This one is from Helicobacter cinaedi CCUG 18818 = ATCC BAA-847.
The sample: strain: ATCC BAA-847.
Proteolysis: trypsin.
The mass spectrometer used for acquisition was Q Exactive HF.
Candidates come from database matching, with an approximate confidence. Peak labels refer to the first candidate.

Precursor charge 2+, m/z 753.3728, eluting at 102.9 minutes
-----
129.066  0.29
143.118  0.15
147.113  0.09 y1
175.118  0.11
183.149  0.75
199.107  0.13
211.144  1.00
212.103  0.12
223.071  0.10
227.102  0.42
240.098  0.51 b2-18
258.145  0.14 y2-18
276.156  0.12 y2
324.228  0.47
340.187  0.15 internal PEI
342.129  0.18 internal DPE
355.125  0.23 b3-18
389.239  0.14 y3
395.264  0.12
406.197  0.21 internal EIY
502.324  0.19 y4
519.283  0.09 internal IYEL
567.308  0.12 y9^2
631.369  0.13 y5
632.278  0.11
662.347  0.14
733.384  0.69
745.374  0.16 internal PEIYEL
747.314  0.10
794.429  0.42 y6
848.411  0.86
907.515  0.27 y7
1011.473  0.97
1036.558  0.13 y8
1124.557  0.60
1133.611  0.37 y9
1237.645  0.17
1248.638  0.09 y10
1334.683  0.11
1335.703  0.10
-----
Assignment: EQDPEIYELIEK
How sure: 99%
Lower-ranked matches: none close
Modifications: none
Chemical formula: C67H104N14O25
Calculated mass: 1504.7297 Da
Mass error: +0.9 ppm
Share of listed intensity explained: 33%
Bond coverage: 10 of 11
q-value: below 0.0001
Protein match: Serine hydroxymethyltransferase (glyA, A0ABN0BBL3)
Protein positions: 7-18
Observed mass: 1504.731 Da
Order not fixed by the main ion series: E1-Q2